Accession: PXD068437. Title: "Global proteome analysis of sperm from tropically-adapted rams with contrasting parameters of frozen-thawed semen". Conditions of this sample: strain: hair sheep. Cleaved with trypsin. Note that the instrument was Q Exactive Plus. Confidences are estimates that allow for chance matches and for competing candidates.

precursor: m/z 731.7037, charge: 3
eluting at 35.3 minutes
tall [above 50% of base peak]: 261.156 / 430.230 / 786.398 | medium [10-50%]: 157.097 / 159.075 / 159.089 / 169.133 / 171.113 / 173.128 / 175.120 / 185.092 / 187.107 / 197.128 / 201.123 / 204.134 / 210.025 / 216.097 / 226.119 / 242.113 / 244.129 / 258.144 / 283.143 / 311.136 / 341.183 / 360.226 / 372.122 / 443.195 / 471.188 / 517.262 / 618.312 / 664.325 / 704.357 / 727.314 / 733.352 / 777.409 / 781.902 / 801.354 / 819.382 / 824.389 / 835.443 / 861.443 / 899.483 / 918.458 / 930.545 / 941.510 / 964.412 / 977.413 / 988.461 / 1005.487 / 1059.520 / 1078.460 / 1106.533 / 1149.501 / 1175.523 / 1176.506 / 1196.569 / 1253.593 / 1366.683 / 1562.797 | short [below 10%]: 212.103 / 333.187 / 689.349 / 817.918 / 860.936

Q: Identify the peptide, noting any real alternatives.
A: VGTTNSAPVLGHC(cam)LPATSPEGK (99%)

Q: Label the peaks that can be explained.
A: 204.13 y2 | 430.23 y4 | 517.26 y5 | 618.31 y6 | 689.35 y7 | 786.40 y8 | 899.48 y9 | 1059.52 y10 | 1196.57 y11 | 1253.59 y12 | 1366.68 y13 | 1562.80 y15 | 781.90 y15^2 | 860.94 y17^2 | 157.10 b2 | 258.14 b3 | 704.36 b14^2 | 187.11 y2-17 | 341.18 b4-18 | 664.33 int(PVLGHC(cam)) | 861.44 y17^2 M+1

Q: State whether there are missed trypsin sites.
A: Missed cleavages: none.

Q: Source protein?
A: SPATA31 domain-containing protein (JEQ12_009077, A0A836D526), residues 1331 to 1352.